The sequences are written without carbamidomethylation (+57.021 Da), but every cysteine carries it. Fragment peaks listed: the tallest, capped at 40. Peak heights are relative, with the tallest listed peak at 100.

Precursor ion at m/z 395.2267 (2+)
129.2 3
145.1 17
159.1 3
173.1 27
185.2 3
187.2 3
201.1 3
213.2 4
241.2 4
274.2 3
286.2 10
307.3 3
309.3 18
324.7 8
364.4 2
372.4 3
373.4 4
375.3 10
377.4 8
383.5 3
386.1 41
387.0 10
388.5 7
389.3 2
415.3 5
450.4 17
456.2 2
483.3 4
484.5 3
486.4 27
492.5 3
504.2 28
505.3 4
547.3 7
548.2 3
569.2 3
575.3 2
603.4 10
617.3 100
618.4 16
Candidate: TALESLR (0.80); ATIESLR (0.05)
Observed mass: 788.439 Da
Peak labels (first sequence): a2 = 145.1, b2 = 173.1, b3 = 286.2, y5^2 = 309.3, y3 = 375.3, prec-18^2 = 386.1, b4 = 415.3, y4-18 = 486.4, y4 = 504.2, y4 M+1 = 505.3, y5 = 617.3, y5 M+1 = 618.4

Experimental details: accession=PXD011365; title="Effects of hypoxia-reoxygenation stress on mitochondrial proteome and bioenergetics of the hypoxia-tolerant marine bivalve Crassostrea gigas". Taxon: Magallana gigas. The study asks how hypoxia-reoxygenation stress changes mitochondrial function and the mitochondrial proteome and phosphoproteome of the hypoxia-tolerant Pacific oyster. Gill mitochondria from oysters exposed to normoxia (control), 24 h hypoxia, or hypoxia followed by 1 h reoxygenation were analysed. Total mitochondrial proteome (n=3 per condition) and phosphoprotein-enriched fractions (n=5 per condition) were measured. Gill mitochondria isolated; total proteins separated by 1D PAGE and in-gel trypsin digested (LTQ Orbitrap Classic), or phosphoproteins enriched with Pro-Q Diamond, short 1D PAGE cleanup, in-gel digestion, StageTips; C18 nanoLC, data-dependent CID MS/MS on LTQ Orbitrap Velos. The sample: material: gill mitochondria; extract: phosphoprotein-enriched mitochondrial proteins. The proteins had been digested by trypsin. Fragment m/z values are accurate only to about 0.5.